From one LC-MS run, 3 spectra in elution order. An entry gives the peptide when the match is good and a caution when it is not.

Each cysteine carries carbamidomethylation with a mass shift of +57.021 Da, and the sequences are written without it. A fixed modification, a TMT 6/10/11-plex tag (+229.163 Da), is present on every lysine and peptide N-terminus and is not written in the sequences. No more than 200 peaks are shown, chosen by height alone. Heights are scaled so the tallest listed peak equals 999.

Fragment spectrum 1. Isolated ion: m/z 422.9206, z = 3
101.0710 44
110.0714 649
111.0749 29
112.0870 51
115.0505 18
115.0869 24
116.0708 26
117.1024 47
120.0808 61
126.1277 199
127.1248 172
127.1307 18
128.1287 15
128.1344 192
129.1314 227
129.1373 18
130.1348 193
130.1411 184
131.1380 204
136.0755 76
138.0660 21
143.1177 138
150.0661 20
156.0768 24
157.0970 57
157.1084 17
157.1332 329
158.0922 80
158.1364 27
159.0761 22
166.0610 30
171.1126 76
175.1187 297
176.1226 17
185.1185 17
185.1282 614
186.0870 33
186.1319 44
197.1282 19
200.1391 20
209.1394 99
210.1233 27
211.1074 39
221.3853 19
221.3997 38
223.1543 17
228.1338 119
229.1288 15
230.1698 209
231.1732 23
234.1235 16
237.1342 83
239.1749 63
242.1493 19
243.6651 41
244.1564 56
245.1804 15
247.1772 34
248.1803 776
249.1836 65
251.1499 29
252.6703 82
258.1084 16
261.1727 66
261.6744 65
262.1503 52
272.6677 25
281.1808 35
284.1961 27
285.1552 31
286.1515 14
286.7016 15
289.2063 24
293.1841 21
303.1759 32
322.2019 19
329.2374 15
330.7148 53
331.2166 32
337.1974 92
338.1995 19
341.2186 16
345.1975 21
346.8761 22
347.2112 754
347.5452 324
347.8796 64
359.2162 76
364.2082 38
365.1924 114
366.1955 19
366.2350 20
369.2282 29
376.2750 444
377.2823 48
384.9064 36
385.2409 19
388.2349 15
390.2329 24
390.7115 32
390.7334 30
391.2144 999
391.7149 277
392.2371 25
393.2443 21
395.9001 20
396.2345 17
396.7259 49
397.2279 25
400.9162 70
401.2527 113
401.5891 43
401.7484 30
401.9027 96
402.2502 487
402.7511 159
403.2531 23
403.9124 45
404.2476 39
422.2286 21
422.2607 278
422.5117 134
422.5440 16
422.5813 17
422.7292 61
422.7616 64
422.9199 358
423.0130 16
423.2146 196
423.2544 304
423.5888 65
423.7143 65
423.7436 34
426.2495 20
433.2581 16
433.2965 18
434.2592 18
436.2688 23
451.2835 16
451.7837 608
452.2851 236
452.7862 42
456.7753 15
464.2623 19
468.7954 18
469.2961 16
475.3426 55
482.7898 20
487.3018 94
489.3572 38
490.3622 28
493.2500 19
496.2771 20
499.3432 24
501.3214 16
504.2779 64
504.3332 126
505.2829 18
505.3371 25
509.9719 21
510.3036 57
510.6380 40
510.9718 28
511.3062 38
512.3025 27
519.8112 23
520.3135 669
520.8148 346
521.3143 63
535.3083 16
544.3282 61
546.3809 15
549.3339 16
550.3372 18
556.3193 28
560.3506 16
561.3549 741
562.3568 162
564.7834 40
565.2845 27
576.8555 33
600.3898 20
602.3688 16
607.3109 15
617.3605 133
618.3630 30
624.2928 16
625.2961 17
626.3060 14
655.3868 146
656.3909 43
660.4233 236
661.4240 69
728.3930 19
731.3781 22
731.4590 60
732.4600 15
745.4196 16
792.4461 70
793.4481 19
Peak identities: no ion series assigned
Candidate peptides: no peptide assigned

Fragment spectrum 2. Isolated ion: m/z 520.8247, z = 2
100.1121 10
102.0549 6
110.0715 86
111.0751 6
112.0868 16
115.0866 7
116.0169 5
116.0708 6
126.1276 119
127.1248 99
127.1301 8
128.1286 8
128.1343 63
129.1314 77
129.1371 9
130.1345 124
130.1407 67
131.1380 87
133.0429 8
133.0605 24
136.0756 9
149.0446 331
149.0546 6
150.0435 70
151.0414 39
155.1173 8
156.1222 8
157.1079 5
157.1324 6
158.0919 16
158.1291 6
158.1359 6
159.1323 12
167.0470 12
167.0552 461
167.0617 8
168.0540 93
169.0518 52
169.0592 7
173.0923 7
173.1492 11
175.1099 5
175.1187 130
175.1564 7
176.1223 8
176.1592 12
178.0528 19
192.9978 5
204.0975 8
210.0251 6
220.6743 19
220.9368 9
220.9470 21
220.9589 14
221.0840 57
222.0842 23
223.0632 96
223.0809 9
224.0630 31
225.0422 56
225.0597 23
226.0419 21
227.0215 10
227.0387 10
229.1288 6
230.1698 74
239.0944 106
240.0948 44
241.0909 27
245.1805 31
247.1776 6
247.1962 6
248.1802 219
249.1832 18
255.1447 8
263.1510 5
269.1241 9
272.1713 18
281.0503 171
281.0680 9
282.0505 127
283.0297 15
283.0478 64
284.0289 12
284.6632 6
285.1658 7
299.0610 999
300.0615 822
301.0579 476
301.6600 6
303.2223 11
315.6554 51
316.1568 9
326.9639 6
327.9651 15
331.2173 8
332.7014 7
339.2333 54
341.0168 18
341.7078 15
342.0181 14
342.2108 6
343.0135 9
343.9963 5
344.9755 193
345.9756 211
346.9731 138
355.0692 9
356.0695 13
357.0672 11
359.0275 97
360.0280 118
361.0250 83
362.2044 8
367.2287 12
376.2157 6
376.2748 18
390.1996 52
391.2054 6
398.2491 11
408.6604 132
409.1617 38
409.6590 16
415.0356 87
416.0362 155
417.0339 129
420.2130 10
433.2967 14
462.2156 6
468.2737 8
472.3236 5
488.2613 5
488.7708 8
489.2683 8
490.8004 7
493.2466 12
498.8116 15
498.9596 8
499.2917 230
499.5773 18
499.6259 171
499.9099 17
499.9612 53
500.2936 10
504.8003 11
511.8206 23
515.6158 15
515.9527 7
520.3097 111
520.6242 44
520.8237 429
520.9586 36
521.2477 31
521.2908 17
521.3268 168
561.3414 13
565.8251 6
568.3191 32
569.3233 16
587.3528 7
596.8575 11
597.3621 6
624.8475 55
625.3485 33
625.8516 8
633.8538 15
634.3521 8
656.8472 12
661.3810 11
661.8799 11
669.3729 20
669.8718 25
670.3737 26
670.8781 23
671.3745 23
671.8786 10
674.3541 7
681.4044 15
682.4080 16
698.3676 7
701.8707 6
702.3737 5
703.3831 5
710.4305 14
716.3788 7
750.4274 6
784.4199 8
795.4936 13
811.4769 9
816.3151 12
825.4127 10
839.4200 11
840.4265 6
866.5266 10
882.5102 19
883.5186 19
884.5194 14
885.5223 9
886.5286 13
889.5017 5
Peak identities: no ion series assigned
Candidate peptides: unidentified

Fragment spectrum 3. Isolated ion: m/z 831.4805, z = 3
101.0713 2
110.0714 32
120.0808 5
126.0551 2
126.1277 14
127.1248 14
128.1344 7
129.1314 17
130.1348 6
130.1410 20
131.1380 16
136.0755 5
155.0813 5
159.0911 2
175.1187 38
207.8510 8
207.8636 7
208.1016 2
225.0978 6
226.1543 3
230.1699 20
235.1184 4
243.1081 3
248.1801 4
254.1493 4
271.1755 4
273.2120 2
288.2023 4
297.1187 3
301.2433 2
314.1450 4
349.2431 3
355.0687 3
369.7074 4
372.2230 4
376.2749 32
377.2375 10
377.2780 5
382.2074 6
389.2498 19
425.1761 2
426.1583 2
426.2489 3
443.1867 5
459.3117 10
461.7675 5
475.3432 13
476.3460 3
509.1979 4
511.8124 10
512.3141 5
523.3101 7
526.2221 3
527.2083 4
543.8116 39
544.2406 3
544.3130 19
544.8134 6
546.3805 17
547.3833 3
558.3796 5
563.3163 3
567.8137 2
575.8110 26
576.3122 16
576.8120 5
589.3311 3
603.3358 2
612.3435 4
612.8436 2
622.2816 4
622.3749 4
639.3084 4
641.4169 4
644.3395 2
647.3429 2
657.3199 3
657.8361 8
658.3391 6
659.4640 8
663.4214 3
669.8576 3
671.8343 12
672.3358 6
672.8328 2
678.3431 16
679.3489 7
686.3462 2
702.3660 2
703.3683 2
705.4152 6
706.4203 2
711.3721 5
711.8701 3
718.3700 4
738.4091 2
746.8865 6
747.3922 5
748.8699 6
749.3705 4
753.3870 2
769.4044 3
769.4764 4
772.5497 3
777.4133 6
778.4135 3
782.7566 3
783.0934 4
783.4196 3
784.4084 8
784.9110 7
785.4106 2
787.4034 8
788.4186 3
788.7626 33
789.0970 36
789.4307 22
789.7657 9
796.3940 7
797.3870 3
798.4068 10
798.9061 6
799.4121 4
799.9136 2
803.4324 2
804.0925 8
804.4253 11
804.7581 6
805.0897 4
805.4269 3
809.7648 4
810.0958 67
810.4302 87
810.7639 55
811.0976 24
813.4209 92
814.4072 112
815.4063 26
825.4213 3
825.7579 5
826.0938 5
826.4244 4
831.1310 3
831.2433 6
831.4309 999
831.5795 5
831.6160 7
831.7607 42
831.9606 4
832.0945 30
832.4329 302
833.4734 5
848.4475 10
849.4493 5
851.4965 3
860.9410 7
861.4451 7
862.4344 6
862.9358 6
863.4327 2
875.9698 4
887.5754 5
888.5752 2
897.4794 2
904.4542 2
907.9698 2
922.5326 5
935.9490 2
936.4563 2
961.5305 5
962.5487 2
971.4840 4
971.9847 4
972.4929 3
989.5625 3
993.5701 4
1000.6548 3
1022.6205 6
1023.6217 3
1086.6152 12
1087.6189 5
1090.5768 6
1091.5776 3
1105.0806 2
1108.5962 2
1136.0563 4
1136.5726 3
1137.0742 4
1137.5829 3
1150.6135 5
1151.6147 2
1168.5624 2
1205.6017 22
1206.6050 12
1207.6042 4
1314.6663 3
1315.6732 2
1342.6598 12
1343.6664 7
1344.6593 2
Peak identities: no ion series assigned
Candidate peptides: not identified
Some peaks fit a peptide that may have been co-isolated: FWDVALEDHPGVQM[Oxidation]VM[Oxidation]K [z=3] - y1 = 376.27, y2 = 523.31, b2 = 563.32, y3 = 622.37, b3 = 678.34, b4 = 777.41, b5 = 848.45, y5 = 897.48, b6 = 961.53, b7 = 1090.58, y8 = 1150.61, b8 = 1205.60, b9 = 1342.66

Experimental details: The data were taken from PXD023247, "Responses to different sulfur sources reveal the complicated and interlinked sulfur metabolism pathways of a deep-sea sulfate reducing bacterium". The sample was taken from Oceanidesulfovibrio marinus. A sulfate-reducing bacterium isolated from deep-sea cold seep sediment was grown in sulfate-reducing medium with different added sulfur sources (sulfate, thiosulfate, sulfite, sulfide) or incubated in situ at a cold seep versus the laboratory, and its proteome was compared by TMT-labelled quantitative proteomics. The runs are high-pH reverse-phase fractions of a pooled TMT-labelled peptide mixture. Recorded for this sample: run type: fraction series; strain: CS1; material: cells. Cleavage enzyme: trypsin. Peptides were fragmented with HCD and the spectra were recorded on Q Exactive Plus.